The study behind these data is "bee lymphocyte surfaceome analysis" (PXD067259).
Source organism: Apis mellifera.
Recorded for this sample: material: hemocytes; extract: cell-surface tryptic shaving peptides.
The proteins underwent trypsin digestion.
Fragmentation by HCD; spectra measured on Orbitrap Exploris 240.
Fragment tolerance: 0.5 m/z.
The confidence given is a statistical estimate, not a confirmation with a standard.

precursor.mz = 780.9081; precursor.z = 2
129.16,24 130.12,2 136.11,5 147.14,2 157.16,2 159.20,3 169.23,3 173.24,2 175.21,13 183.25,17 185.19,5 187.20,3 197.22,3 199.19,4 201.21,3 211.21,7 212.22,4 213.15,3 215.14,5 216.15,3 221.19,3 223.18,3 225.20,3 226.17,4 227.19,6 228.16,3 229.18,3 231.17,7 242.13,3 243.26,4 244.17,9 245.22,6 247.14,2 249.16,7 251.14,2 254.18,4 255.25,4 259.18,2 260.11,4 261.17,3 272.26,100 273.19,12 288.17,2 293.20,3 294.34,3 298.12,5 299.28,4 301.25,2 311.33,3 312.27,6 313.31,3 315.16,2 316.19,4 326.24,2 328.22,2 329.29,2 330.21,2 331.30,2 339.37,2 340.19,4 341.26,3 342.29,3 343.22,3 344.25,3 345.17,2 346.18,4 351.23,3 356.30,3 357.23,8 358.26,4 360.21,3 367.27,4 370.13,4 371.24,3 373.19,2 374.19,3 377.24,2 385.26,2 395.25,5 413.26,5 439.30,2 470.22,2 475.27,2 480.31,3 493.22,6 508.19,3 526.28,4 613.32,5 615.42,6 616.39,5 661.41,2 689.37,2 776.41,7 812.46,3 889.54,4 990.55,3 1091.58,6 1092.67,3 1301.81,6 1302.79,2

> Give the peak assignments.
| m/z | ion |
|---|---|
| 175.21 | y1 +R |
| 272.26 | y2 +P |
| 613.32 | y5 +PED |
| 776.41 | y6 +Y |
| 889.54 | y7 +L |
| 990.55 | y8 +T |
| 1091.58 | y9 +T |
| 1301.81 | y11 +PI |
| 260.11 | b2 +MK |
| 357.23 | b3 +P |
| 157.16 | y1-H2O |
| 254.18 | y2-H2O |
| 242.13 | b2-H2O |
| 243.26 | b2-NH3 |
| 340.19 | b3-NH3 |
| 329.29 | a3 |
| 136.11 | imm(Y) |
| 1092.67 | y9 iso1 |
| 1302.79 | y11 iso1 |

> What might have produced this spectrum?
MKPITTLYPEDPR (confidence 99%)

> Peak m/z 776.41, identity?
The m/z 776.41 peak is y6, meaning the last 6 residues (YPEDPR), charge 1+.

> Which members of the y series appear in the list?
y1, y2, y5, y6, y7, y8, y9 and y11.